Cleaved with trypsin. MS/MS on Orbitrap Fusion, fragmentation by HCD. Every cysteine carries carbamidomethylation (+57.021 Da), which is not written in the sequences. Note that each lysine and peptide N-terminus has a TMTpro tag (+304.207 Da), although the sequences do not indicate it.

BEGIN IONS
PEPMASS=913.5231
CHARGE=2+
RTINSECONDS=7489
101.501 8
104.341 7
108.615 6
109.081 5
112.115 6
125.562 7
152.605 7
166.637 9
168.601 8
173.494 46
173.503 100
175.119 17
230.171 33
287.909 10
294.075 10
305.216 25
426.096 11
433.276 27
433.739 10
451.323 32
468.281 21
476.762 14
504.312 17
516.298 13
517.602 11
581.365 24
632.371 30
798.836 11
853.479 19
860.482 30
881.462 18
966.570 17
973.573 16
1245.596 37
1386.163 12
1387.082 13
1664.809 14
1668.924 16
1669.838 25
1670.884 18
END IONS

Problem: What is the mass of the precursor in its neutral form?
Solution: Evaluating 2 × (m/z − 1.00728) gives 1825.032 Da.

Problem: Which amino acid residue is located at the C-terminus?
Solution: Lysine, i.e. K.

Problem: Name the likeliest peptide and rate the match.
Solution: QAQVEICELK
Estimated confidence: very high, 99%

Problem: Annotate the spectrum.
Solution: {"y1": 451.323, "y4": 853.479, "y5": 966.570, "b1": 433.276, "b2": 504.312, "b3": 632.371, "b5": 860.482, "b6": 973.573, "cleaved tag": 305.216}